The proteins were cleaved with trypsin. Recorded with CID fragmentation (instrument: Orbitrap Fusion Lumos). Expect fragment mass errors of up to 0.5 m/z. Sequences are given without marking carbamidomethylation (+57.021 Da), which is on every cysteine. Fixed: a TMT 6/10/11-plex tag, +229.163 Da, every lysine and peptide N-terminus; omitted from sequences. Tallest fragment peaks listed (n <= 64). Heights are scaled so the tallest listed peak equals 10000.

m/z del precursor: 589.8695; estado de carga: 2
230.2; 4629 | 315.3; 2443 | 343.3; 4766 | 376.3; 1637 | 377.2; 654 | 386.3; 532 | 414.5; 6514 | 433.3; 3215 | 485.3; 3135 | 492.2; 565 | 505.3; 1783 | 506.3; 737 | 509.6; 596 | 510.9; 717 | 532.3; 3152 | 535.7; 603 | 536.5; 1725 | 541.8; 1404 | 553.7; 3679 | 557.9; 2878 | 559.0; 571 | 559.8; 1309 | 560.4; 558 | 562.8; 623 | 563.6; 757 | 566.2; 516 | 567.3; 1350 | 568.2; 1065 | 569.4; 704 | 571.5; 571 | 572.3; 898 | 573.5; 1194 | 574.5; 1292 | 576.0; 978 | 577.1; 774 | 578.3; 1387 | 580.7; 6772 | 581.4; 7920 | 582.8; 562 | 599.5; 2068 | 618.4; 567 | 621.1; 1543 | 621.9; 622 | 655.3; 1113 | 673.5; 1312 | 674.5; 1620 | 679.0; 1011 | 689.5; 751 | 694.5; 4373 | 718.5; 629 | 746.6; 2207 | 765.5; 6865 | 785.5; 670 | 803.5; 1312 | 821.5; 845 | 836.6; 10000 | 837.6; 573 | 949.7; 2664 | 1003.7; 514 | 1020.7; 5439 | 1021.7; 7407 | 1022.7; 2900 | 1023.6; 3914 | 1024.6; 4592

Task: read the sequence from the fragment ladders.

Precursor m/z 589.8695, charge 2+, neutral mass 1177.724 Da.

Stepping through the y ions from the C-terminus, beginning from water plus a proton (19.018):
y1 376.3: +357.3 = K(+229.16)
y2 433.3: +57.0 = G
y4 694.5: +261.2 = a gap (could be C(+57.02) + T, or F + N, or M(+15.99) + N, in either order)
y5 765.5: +71.0 = A
y6 836.6: +71.1 = A
Last y ion to whole peptide (MH+): 342.1 = L/I with the terminal +229.16

b ions read from the N-terminal end; the starting point is a proton (1.007):
b1 343.3: +342.3 = L/I with the terminal +229.16
b2 414.5: +71.2 = A
b3 485.3: +70.8 = A
b4 599.5: +114.2 = N
b5 746.6: +147.1 = F
b6 803.5: +56.9 = G
Between the last b ion and the whole peptide (MH+ - H2O): 357.2 = K(+229.16)

The assignment is LAANFGK, and calculation gives its mass as 1177.722 Da. The ladders do not distinguish L from I.

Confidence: very strong, 99%
Peak annotations:
  315.3 a(1)
  343.3 b(1)
  376.3 y(1)
  386.3 a(2)
  414.5 b(2)
  433.3 y(2)
  485.3 b(3)
  571.5 a(4)
  580.7 parent-18^2
  599.5 b(4)
  694.5 y(4)
  718.5 a(5)
  746.6 b(5)
  765.5 y(5)
  785.5 b(6)-18
  803.5 b(6)
  836.6 y(6)
  837.6 y(6)+i